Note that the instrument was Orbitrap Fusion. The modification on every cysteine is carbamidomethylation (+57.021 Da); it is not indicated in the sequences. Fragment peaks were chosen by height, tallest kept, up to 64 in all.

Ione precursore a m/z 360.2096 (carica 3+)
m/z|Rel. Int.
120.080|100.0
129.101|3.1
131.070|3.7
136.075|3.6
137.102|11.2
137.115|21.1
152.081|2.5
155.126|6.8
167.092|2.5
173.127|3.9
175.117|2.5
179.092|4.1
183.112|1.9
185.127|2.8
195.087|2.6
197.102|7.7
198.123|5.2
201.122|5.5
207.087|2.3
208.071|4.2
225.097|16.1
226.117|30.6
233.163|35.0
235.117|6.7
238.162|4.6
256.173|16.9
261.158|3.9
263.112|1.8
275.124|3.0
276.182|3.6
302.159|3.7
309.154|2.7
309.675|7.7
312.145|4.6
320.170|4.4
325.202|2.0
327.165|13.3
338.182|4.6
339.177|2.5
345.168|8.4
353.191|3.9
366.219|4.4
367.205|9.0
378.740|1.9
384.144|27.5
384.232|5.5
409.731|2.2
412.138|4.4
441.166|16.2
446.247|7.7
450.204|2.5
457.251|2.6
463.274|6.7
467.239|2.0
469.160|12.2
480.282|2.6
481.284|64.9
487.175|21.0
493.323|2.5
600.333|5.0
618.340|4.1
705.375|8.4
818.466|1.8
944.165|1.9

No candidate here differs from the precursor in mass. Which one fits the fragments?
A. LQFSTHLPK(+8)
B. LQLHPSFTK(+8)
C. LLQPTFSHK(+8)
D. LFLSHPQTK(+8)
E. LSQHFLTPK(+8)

Result: D, LFLSHPQTK(+8). b and y ions matched in the spectrum: 1 for A, 2 for B, 1 for C, 11 for D and 2 for E.

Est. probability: 99%
Assignments:
155.126	y1
256.173	y2
384.232	y3
481.284	y4
618.340	y5
309.675	y5++
705.375	y6
353.191	y6++
818.466	y7
409.731	y7++
261.158	b2
137.115	y1-H2O
238.162	y2-H2O
366.219	y3-H2O
367.205	y3-NH3
463.274	y4-H2O
600.333	y5-H2O
233.163	a2
173.127	internal LS-CO
183.112	internal LS-H2O
197.102	internal SH-CO
198.123	internal PQ-CO
201.122	internal LS
207.087	internal SH-H2O
225.097	internal SH
226.117	internal PQ
235.117	internal HP
309.154	internal PQT-H2O
320.170	internal LSH-H2O
327.165	internal PQT
338.182	internal LSH
450.204	internal SHPQ